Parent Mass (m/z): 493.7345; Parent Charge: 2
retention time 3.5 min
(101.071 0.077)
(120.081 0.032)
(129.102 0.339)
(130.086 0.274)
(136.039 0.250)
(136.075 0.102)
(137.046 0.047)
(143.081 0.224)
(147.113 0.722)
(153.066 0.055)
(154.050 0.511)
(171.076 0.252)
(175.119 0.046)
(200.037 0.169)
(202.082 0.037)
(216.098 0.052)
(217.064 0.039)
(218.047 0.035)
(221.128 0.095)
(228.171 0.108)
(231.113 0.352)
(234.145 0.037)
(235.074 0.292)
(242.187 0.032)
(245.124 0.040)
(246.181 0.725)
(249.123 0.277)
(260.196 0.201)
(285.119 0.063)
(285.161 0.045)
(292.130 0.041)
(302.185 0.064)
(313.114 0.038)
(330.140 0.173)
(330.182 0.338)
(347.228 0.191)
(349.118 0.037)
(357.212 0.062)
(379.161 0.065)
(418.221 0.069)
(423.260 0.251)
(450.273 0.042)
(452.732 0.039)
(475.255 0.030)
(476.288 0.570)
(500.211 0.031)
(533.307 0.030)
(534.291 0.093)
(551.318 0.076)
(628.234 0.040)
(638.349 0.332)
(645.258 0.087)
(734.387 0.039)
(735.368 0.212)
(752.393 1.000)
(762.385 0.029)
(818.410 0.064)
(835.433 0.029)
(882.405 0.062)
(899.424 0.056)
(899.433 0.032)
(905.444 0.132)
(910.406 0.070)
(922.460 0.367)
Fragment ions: {"147.113": "y1", "260.196": "y2", "423.260": "y3", "551.318": "y4", "638.349": "y5", "752.393": "y6", "899.433": "y7", "235.074": "b2", "349.118": "b3", "129.102": "y1-H2O", "130.086": "y1-NH3", "242.187": "y2-H2O", "533.307": "y4-H2O", "534.291": "y4-NH3", "734.387": "y6-H2O", "735.368": "y6-NH3", "835.433": "y7-CH4SO", "882.405": "y7-NH3", "171.076": "b2-CH4SO", "217.064": "b2-H2O", "285.119": "b3-CH4SO", "500.211": "b5-CH4SO", "330.140": "int NSQ", "379.161": "int SQY", "101.071": "imm. Q", "136.075": "imm. Y"}
Candidate: SM(ox)NSQYLK (confidence 0.99)
Modified residues: oxidation on M2
Calculated mass: 985.4539 Da
Mass error: +0.6 ppm
Backbone bonds with an ion: 7 of 7
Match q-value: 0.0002
Order not fixed by the main ion series: none

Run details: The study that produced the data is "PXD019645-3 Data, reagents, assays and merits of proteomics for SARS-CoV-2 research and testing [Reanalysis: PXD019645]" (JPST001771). Experimental condition: material: cells. Proteolysis was carried out with trypsin. Which instrument? Orbitrap Fusion Lumos.